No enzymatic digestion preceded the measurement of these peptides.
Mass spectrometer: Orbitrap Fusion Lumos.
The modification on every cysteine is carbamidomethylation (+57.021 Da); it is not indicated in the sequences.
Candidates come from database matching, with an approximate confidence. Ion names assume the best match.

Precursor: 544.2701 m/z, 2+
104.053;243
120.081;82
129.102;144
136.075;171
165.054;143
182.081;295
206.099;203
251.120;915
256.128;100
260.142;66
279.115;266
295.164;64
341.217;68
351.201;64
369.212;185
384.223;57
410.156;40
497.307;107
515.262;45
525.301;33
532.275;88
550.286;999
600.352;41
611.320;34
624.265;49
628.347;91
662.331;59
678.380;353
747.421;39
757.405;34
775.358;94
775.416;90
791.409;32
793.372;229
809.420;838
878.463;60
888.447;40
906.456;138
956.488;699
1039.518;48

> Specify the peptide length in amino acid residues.
It contains 9 residues.

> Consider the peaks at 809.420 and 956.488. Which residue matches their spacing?
The spacing of 147.068 matches phenylalanine (F), whose residue mass is 147.068.

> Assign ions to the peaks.
imm. M	104.053
imm. F	120.081
imm. Y	136.075
y1	182.081
a2	251.120
int(PGT)	256.128
int(MK)	260.142
b2	279.115
y2	295.164
int(PGTL)	369.212
int(KPGT)	384.223
b3	410.156
y5-H2O	532.275
y5	550.286
y6	678.380
b7-H2O	775.358
y7-H2O	791.409
b7	793.372
y7	809.420
a8	878.463
b8-H2O	888.447
b8	906.456
y8	956.488

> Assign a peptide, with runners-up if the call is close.
  MFMKPGTLY 0.99

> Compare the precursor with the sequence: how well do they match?
Expected m/z 544.2694; deviation +1.3 ppm.

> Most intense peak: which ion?
Peak at m/z 550.286, assigned y5: the last 5 residues (PGTLY), charge 1+.